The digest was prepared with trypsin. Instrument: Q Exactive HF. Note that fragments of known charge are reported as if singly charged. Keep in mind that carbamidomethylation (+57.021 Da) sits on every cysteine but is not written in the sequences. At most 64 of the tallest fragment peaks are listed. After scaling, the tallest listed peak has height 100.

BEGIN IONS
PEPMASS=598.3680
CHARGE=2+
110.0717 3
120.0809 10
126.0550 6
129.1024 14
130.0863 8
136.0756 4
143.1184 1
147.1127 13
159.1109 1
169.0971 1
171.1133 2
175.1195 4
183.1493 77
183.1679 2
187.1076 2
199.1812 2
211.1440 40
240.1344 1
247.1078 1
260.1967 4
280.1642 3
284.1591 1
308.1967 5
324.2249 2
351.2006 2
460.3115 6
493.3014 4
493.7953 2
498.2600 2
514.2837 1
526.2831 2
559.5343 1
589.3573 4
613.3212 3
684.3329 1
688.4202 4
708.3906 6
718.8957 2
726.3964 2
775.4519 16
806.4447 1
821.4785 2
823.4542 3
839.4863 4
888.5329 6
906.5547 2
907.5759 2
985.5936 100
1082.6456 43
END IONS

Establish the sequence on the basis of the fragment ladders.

A neutral mass of 1194.721 Da follows from the precursor at m/z 598.3680 with charge 2+.

y ladder, starting at 19.018 for water plus a proton, read from the C-terminus:
y1 147.1127: +128.0949 = K
y2 260.1967: +113.0840 = L/I
y4 460.3115: +200.1148 = a gap that could be L/I + S, or T + V
y5 589.3573: +129.0458 = E
y6 688.4202: +99.0629 = V
y7 775.4519: +87.0317 = S
y8 888.5329: +113.0810 = L/I
y9 985.5936: +97.0607 = P
y10 1082.6456: +97.0520 = P
Mass difference, last y ion to MH+: 113.08 = L/I

We read the b series from the N-terminus, starting from a proton (1.007):
b2 211.1440: +210.1367 = a gap that could be L/I + P
b3 308.1967: +97.0527 = P
b ion 823.4542: +515.2575 = a gap (residues unknown)
Final b -> MH+ less water: 354.26 = a gap (residues unknown)

From b 823.4542, y 460.3115 and the neutral mass: 87.03 = S
From b 823.4542, y 260.1967 and the neutral mass: 113.09 = L/I

It matches LPPLSVESLLK, which is 1194.722 Da by calculation. The ladders do not distinguish L from I.

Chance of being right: 0.99
Peak annotations: 129.10 = y1-18, 130.09 = y1-17, 147.11 = y1, 159.11 = internal SV-28, 169.10 = internal SV-18, 183.15 = a2, 187.11 = internal SV, 211.14 = b2, 260.20 = y2, 308.20 = b3, 460.31 = y4, 493.30 = y9(2+), 526.28 = internal PLSVE, 589.36 = y5, 613.32 = internal PLSVES, 688.42 = y6, 775.45 = y7, 823.45 = b8, 888.53 = y8, 985.59 = y9, 1082.65 = y10